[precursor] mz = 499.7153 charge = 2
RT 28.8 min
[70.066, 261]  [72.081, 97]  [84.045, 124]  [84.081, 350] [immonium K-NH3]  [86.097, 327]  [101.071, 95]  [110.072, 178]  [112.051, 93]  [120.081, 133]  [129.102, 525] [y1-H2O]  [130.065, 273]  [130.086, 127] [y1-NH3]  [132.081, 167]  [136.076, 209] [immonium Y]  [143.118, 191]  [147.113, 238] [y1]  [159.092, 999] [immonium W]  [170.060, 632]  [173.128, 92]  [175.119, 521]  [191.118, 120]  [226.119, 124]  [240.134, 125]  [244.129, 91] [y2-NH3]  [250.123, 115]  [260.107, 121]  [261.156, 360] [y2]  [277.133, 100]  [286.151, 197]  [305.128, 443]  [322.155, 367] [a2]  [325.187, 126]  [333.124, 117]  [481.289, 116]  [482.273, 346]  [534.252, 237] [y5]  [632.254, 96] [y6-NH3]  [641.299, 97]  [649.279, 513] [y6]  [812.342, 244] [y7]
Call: WYN(deam)GTDNK
Probability correct: 99%
Modifications: deamidation on N3
Elemental formula: C44H59N11O16
Calculated monoisotopic mass: 997.4141 Da
Bonds covered: 5 of 7
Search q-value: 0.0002
Source protein: Aspartate aminotransferase, cytoplasmic (Got1, P05201)
Location: 123-130
Protein's organism: Mus musculus
Observed mass: 997.416 Da
Order taken from the database: G4-D6

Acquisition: The specimen is from Mus musculus. The study asks how loss of the adaptor protein GRB2 in microglia affects brain development and cerebrospinal fluid homeostasis. Whole brains from control (Grb2 fl/fl) mice and hydrocephalic mice with microglia-specific Grb2 deletion (Cx3cr1-Cre Grb2 fl/fl) were compared by label-free proteomics. Recorded for this sample: material: whole brain; genotype: wild type (Grb2 fl/fl control). The proteins had been digested by trypsin. Instrument used: Q Exactive Plus. Fragmentation used: HCD.